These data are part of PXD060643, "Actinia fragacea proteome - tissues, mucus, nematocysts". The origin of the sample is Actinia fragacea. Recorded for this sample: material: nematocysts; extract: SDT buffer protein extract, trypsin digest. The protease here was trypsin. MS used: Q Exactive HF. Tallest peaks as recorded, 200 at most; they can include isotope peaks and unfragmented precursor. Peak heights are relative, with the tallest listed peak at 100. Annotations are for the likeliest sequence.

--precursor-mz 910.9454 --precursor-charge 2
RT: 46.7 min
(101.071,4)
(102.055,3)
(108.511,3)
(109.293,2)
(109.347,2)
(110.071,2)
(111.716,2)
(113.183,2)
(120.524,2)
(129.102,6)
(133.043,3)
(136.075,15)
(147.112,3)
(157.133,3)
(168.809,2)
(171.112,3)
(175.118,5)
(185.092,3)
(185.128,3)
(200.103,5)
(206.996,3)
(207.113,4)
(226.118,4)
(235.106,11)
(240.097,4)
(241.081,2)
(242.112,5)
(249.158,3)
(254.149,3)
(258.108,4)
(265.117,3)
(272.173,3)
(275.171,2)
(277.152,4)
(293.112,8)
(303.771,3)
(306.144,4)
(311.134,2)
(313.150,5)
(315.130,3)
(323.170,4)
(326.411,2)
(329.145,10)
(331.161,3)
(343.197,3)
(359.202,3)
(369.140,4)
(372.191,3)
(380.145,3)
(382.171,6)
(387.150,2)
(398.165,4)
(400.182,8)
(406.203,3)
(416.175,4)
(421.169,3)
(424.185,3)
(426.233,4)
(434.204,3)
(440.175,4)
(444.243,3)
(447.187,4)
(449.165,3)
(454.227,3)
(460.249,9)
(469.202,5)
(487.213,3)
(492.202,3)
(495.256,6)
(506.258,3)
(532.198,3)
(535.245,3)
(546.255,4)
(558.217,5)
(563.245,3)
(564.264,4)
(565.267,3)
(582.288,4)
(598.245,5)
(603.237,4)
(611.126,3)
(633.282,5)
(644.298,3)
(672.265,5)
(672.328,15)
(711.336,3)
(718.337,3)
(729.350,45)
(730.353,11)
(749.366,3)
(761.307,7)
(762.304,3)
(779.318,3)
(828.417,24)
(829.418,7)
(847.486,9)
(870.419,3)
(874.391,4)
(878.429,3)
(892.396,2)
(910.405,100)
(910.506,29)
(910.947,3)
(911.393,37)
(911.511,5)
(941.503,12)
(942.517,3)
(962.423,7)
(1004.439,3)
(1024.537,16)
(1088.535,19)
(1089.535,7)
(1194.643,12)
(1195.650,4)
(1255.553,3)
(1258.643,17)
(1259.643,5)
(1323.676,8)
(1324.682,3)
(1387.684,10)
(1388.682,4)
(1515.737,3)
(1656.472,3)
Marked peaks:
175.118 → y1
272.173 → y2
359.202 → y3
460.249 → y4
672.328 → y6
729.350 → y7
828.417 → y8
941.503 → y9
1088.535 → y10
1258.643 → y12
1387.684 → y13
1515.737 → y14
235.106 → b2
306.144 → b3
434.204 → b4
563.245 → b5
711.336 → y7-H2O
406.203 → y8-NH3^2
1024.537 → y10-CH4SO
1194.643 → y12-CH4SO
749.366 → y14-H2O^2
603.237 → b6-NH3
207.113 → a2
535.245 → a5
910.947 → p^2
254.149 → int(VGP)
311.134 → int(AQE-H2O)
315.130 → int(QEG)
329.145 → int(AQE)
400.182 → int(AAQE)
447.187 → int(EGIM[Oxidation])
101.071 → immonium Q
102.055 → immonium E
136.075 → immonium Y
730.353 → y7 M+1
829.418 → y8 M+1
1089.535 → y10 M+1
1195.650 → y12-CH4SO M+1
1259.643 → y12 M+1
1388.682 → y13 M+1
Top candidate: YAAQEGIM[Oxidation]IVGPDTSPR - 99%
PTMs: oxidation on M8; Chemical formula: C78H125N21O27S; Error: -0.7 ppm; Matched intensity: 42%; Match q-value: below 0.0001; Protein: S-formylglutathione hydrolase (LOC116303122, A0A6P8IPS6); Measured neutral mass: 1819.876 Da; Order not fixed by the main ion series: Y1-A2, G6-I7, P12-D13